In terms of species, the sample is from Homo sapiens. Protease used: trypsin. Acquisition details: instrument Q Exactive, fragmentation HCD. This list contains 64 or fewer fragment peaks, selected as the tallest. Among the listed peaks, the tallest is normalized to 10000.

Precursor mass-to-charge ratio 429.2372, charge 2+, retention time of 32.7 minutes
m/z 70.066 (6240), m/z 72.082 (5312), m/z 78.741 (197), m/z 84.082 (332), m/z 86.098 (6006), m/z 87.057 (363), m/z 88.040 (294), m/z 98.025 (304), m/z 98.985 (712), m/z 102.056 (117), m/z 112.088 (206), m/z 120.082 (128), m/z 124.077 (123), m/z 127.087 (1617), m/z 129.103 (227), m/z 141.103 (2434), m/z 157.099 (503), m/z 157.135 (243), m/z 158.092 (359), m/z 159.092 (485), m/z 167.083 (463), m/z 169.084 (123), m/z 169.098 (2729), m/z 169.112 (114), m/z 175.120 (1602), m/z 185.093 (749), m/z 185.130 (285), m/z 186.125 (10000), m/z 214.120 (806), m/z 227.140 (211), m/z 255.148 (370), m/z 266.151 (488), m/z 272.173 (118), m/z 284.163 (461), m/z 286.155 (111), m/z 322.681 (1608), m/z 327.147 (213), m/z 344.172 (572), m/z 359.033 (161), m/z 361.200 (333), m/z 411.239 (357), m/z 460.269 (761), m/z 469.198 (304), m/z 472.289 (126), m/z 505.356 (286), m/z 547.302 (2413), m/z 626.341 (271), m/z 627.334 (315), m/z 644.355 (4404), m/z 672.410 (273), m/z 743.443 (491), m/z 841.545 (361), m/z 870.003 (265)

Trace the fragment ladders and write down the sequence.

The neutral mass is 856.460 Da for the 2+ precursor at m/z 429.2372.

y ions in order from the C-terminus, measured from water plus a proton (19.018):
y1 175.120: +156.102 = R
y2 361.200: +186.080 = W
y3 460.269: +99.069 = V
y4 547.302: +87.033 = S
y5 644.355: +97.053 = P
Mass difference, last y ion to MH+: 213.11 = possibly G + R, or N + V

Together the steps give <gap 213.11>PSVWR, with each open stretch written as its mass.

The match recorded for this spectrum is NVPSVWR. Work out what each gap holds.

- NV: calculated 213.111, observed 213.11
The peptide's calculated mass is 856.456 Da.

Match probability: 0.99
Fragment assignments: a2 = 186.125; imm(P) = 70.066; imm(V) = 72.082; y5 = 644.355; y4 = 547.302; y5^2+ = 322.681; y1 = 175.120; b2 = 214.120; y3 = 460.269; internal PS = 185.093; y2-NH3 = 344.172; internal PS-CO = 157.099; internal VPS-H2O = 266.151; imm(W) = 159.092; internal PS-H2O = 167.083; internal VPS = 284.163; a1 = 87.057; y1-NH3 = 158.092; y2 = 361.200; y5-NH3 = 627.334; y5-H2O = 626.341; imm(R-NH3) = 112.088; internal VW = 286.155